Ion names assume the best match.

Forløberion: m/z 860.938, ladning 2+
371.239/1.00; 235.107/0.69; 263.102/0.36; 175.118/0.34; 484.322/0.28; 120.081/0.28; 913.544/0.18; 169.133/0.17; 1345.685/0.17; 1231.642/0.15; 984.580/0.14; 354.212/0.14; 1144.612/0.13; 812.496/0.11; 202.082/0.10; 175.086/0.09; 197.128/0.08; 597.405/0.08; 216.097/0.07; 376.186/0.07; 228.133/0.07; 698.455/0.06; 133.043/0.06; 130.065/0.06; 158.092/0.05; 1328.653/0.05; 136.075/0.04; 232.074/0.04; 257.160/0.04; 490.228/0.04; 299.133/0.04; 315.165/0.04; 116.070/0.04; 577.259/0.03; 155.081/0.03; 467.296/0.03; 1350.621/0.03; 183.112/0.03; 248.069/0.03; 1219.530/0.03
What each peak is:
| m/z | ion |
|---|---|
| 175.118 | y1 |
| 371.239 | y3 |
| 484.322 | y4 |
| 597.405 | y5 |
| 698.455 | y6 |
| 812.496 | y7 |
| 913.544 | y8 |
| 984.580 | y9 |
| 1144.612 | y10 |
| 1231.642 | y11 |
| 1345.685 | y12 |
| 263.102 | b2 |
| 376.186 | b3 |
| 490.228 | b4 |
| 577.259 | b5 |
| 1350.621 | b12 |
| 158.092 | y1-NH3 |
| 257.160 | y2-NH3 |
| 354.212 | y3-NH3 |
| 467.296 | y4-NH3 |
| 1328.653 | y12-NH3 |
| 1219.530 | b11-H2O |
| 235.107 | a2 |
| 169.133 | int(PV-CO) |
| 197.128 | int(PV) |
| 202.082 | int(NS) |
| 216.097 | int(TN) |
| 228.133 | int(IN) |
| 232.074 | int(C[Carbamidomethyl]A) |
| 248.069 | int(SC[Carbamidomethyl]) |
| 315.165 | int(INS) |
| 120.081 | imm(F) |
| 133.043 | imm(C(cam)) |
Peptide call: DFINSC[Carbamidomethyl]ATNTLLPVR
How sure: firm
Alternative assignments: none
Matched intensity: 94%
Cleavages seen: 12 of 14
Precursor neutral mass: 1719.861 Da
Order not fixed by the main ion series: D1-F2, P13-V14

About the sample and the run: Species sampled: Brugia malayi. Sample details: material: microfilariae; time: microfilariae; treatment: PNGase F deglycosylation in 18O water; extract: total tryptic peptides (no enrichment). Proteolytic enzyme: trypsin. Setup: Q Exactive, HCD.